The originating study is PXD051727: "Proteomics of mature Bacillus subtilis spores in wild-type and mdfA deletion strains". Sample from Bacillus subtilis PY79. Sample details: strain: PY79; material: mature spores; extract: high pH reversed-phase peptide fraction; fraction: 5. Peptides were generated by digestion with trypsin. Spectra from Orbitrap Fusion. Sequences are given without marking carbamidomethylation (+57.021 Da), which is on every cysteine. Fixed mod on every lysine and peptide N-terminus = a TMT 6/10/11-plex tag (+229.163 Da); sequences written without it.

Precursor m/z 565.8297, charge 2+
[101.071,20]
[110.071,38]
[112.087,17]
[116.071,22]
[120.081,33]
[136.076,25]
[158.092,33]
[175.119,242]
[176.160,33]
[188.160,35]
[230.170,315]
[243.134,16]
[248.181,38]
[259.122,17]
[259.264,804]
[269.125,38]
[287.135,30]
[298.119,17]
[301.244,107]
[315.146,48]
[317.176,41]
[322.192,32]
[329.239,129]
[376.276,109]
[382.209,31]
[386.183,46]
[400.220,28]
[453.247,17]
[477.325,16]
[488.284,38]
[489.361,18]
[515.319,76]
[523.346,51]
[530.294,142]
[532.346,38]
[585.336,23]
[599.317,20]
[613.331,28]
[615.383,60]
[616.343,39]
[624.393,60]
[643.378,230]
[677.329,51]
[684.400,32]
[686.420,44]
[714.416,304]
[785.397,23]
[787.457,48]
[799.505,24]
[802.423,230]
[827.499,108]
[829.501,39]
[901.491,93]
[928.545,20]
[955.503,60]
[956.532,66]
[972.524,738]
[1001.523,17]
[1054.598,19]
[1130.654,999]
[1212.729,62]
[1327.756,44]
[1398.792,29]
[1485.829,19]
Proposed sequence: VWQALER
Posterior probability: 0.99
Mods: only the fixed ones; Elemental formula: C49[13C]4H84N13[15N]O13; Precursor mass error: +0.1 ppm; Bond coverage: 6 of 6; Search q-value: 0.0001; From protein: Methylated-DNA--protein-cysteine methyltransferase, constitutive (ogt, P11742); Taxon: Bacillus subtilis; Neutral mass: 1129.645 Da; Residues the ladder does not order: none
Assigned peaks: 101.071 = imm Q | 112.087 = imm R-NH3 | 158.092 = y(1)-NH3 | 175.119 = y(1) | 230.170 = intact tag | 287.135 = y(2)-NH3 | 301.244 = a(1) | 329.239 = b(1) | 386.183 = int(WQA) | 400.220 = y(3)-NH3 | 488.284 = y(4) | 515.319 = b(2) | 599.317 = y(5)-NH3 | 615.383 = a(3) | 616.343 = y(5) | 643.378 = b(3) | 686.420 = a(4) | 714.416 = b(4) | 785.397 = y(6)-NH3 | 799.505 = a(5) | 802.423 = y(6) | 827.499 = b(5) | 1130.654 = p